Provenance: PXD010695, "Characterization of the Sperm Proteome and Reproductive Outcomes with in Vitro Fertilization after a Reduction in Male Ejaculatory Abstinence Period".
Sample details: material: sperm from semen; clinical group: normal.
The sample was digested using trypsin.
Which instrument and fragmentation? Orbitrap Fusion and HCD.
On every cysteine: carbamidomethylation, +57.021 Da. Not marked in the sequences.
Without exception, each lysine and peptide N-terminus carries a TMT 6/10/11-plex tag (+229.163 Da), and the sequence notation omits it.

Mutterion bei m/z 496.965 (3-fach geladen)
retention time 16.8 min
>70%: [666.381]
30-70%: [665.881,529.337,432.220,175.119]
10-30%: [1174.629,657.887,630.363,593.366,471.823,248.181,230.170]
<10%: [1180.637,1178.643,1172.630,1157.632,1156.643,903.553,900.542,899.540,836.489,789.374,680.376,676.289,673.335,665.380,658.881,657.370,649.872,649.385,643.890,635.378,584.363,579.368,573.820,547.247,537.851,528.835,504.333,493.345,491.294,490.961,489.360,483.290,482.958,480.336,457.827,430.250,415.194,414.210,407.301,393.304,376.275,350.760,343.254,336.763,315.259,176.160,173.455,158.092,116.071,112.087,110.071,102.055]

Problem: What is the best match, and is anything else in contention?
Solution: LKIEDQER
Assignment confidence: firm

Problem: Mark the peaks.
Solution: imm(E) = 102.055; imm(R-NH3) = 112.087; y1-NH3+ = 158.092; y1+ = 175.119; whole tag = 230.170; a1+ = 315.259; b1+ = 343.254; b2++ = 350.760; b3++ = 407.301; y3-H2O+ = 414.210; y3-NH3+ = 415.194; y3+ = 432.220; b4++ = 471.823; precursor-H2O+++ = 490.961; precursor-NH3+++ = 491.294; b5++ = 529.337; y4+ = 547.247; y7++ = 573.820; b6-H2O++ = 584.363; b6++ = 593.366; b7++ = 657.887; y5+ = 676.289; y6+ = 789.374

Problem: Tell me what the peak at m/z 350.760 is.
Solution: m/z 350.760 is due to b2++, that is, the first 2 residues (LK), charge 2+.

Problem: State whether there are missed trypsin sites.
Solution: The number of missed sites is 1: after K2.

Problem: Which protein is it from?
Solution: Kinesin heavy chain isoform 5C (KIF5C, O60282), residues 756 to 763.

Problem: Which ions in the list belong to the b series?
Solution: b1, b2, b3, b4, b5, b6 and b7.